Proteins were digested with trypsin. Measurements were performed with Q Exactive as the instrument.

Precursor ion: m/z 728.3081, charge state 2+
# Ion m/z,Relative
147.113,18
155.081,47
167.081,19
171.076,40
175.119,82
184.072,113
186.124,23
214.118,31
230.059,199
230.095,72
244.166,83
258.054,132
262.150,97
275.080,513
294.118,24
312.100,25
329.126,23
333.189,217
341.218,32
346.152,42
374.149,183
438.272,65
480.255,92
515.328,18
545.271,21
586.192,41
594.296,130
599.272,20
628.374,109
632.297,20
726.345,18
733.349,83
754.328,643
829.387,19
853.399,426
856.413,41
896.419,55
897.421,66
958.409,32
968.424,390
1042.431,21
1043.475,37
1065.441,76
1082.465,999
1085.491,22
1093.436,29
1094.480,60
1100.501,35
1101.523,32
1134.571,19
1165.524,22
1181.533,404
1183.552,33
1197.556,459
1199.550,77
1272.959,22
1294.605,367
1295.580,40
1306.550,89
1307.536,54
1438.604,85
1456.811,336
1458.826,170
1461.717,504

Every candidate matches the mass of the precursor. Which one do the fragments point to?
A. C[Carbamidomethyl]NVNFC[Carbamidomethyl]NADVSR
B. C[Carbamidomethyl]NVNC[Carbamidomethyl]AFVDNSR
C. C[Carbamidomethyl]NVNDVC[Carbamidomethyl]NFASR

Final answer: C, C[Carbamidomethyl]NVNDVC[Carbamidomethyl]NFASR. Tally of matched b and y ions: 8 for A, 8 for B and 13 for C.

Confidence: 0.99
Peak labels: {"y1": 175.119, "internal NV-CO": 186.124, "internal NV": 214.118, "b2-NH3": 258.054, "y2": 262.150, "b2": 275.080, "y3": 333.189, "a3": 346.152, "b3": 374.149, "y4": 480.255, "b5-NH3": 586.192, "y5": 594.296, "y6": 754.328, "y7": 853.399, "y8": 968.424, "y9-NH3": 1065.441, "y9": 1082.465, "y10": 1181.533, "y11": 1295.580}